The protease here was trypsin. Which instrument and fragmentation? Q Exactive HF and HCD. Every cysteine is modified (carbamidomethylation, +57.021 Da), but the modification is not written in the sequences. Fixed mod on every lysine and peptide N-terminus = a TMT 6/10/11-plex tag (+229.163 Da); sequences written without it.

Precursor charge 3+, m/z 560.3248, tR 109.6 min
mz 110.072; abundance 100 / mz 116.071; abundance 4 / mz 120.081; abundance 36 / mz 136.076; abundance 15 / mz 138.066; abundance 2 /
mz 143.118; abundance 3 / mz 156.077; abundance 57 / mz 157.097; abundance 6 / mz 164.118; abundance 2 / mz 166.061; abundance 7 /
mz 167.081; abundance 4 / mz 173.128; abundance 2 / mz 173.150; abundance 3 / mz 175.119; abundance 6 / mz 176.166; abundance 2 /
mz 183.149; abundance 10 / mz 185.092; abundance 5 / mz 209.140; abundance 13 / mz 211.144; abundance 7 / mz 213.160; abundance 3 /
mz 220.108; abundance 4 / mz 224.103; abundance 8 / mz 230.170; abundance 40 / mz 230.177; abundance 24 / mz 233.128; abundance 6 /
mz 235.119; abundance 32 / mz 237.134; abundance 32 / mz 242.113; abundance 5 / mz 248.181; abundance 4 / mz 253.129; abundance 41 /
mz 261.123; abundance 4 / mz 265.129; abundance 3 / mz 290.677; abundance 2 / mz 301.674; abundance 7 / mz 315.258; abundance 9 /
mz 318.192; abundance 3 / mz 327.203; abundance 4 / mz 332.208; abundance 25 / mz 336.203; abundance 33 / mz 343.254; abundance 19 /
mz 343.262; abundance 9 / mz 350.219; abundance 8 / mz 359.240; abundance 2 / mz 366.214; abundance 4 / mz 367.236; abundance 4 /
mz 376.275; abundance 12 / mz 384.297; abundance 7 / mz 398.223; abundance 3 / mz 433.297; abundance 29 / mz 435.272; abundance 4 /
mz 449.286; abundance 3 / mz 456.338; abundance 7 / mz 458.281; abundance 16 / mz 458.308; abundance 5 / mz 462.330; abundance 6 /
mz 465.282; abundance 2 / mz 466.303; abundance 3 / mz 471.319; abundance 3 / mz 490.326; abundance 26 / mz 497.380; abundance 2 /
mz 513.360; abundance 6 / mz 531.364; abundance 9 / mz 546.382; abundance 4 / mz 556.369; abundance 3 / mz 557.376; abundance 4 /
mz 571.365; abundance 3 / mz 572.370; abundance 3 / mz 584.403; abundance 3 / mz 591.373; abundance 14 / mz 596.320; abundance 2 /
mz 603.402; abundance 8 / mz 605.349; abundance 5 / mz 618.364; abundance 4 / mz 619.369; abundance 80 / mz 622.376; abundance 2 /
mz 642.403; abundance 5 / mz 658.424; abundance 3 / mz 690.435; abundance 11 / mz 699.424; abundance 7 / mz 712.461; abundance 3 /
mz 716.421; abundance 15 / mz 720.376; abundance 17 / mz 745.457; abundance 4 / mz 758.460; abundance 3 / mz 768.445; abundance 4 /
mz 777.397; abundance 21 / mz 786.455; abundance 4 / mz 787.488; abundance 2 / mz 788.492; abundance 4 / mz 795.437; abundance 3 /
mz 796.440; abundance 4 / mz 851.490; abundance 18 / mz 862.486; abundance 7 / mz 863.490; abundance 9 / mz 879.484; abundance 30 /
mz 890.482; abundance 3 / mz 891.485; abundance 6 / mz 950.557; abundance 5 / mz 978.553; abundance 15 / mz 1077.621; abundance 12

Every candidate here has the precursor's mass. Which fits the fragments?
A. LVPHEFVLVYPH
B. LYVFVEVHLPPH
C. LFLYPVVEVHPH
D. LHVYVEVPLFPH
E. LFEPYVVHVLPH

The answer is E, LFEPYVVHVLPH. The matched b and y ions number 3 for A, 3 for B, 5 for C, 3 for D and 12 for E.

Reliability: secure, 99%
Peak assignments: 110.072: Imm-H | 619.369: b3 | 156.077: y1 | 253.129: y2 | 230.170: whole tag | 120.081: Imm-F | 336.203: int(VVH) | 235.119: y2-H2O | 237.134: int(VH) | 879.484: b5 | 490.326: b2 | 343.254: b1 | 851.490: a5 | 978.553: b6 | 136.076: Imm-Y | 716.421: b4 | 591.373: a3 | 209.140: int(VH-CO) | 1077.621: b7 | 183.149: int(LP-CO) | 315.258: a1 | 350.219: int(HVL) | 301.674: y5++ | 211.144: int(LP) | 233.128: int(PY-CO) | 462.330: a2 | 950.557: a6 | 366.214: y3 | 435.272: int(VVHV) | 261.123: int(PY) | 449.286: int(VHVL) | 213.160: int(VL) | 465.282: y4 | 596.320: int(PYVVH) | 138.066: y1-H2O